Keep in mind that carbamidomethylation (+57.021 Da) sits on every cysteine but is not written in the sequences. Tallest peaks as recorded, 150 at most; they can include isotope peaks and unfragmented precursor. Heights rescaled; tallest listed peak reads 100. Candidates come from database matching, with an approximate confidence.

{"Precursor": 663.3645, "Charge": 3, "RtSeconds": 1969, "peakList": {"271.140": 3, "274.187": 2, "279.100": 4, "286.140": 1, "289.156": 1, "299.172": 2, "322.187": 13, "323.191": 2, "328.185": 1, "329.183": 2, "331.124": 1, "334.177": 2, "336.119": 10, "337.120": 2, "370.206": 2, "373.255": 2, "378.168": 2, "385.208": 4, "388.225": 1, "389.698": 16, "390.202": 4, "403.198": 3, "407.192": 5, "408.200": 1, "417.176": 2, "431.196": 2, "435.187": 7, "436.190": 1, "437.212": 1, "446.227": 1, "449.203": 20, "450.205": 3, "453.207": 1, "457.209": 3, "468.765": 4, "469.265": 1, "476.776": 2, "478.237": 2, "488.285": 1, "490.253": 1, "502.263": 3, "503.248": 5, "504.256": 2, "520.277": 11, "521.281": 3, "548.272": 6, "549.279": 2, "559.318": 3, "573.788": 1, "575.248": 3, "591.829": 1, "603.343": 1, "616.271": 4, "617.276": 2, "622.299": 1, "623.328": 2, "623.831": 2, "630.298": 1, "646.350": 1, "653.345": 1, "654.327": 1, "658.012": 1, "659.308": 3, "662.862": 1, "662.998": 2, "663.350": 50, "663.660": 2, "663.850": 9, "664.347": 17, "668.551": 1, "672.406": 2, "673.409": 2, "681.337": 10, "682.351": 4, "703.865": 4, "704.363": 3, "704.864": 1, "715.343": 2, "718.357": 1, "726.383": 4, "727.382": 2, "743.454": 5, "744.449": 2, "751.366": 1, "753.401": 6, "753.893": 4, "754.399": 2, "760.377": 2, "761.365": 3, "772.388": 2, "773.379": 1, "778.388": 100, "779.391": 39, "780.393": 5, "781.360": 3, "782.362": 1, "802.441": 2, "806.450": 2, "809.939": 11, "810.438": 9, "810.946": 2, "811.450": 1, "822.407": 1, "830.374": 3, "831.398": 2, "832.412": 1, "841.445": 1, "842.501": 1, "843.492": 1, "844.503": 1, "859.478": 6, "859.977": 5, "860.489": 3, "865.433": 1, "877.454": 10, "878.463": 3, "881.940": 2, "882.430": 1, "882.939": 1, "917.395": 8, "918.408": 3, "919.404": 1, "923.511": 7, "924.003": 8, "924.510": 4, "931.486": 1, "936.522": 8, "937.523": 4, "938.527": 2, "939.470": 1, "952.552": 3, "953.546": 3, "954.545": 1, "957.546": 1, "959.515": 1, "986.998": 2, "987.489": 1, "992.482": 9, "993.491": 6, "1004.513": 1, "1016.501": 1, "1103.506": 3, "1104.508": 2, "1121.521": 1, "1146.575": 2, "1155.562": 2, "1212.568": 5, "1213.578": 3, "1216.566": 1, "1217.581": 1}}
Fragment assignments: b4 at 271.140, y2 at 274.187, b5 at 370.206, y3 at 373.255, y4 at 488.285, y9^2 at 490.253, y5 at 559.318, y12^2 at 653.345, y6 at 672.406, y6+i at 673.409, y13^2 at 703.865, y13^2+i at 704.363, y13^2+2i at 704.864, y7 at 743.454, y14^2 at 753.401, y15^2 at 809.939, y15^2+i at 810.438, y15^2+2i at 810.946, y15^2+3i at 811.450, y8 at 842.501, y16^2 at 859.478, y16^2+i at 859.977, y18^2 at 923.511, b12 at 1146.575
Peptide call: AAGAVLVTTPQDVALADVVR with a sodium ion in place of a proton (+21.982 Da); the site is not settled [40%]
Observed mass: 1987.072 Da

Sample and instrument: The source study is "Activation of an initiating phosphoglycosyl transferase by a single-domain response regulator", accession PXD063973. The sample originates from Myxococcus xanthus DK 1622. Sample details: strain: DK1622 background; material: cells. Cleaved with trypsin. Fragmentation by HCD; spectra measured on Orbitrap Exploris 480.